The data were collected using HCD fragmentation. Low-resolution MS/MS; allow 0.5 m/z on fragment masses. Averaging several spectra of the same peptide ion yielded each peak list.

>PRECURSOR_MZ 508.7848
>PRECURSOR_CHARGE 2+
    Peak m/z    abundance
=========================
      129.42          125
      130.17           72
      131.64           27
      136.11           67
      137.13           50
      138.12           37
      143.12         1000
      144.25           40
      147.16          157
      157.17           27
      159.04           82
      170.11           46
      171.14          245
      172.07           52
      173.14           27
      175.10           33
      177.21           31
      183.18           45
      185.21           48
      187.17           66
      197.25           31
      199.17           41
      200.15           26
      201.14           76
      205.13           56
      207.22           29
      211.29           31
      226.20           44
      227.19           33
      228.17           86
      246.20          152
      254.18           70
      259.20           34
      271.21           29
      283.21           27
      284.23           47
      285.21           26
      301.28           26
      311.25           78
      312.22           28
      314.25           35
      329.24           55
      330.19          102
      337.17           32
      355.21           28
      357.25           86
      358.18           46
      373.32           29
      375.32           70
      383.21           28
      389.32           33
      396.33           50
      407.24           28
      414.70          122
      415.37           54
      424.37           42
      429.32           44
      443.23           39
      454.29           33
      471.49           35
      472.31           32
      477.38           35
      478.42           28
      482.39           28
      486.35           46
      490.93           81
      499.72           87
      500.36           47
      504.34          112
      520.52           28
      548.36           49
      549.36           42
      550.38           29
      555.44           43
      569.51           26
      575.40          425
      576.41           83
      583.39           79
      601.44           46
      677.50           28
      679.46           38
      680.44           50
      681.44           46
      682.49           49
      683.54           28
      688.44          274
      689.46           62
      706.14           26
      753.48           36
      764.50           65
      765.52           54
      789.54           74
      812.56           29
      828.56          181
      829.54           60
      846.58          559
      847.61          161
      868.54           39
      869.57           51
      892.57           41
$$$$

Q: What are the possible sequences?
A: GLGTIAEEVK
ID confidence: 99%
Alternatives: none

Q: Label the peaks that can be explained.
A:
- a2+, 143.12
- y8+, 846.58
- y5+, 575.40
- y6+, 688.44
- b2+, 171.14
- y8-H2O+, 828.56
- y8+ M+1, 847.61
- y1+, 147.16
- y2+, 246.20
- y4+, 504.34
- precursor-H2O++, 499.72
- y3-H2O+, 357.25
- b3+, 228.17
- y5+ M+1, 576.41
- b4-H2O+, 311.25
- y7+, 789.54
- y1-NH3+, 130.17
- y3+, 375.32
- y6+ M+1, 689.46
- b4+, 329.24
- y4-H2O+, 486.35
- b8-H2O+, 753.48
- a4+, 301.28

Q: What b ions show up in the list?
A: b2, b3 and b4.

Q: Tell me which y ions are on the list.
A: y1, y2, y3, y4, y5, y6, y7 and y8.

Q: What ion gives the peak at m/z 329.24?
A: At m/z 329.24: b4+, corresponding to the first 4 residues (GLGT), charge 1+.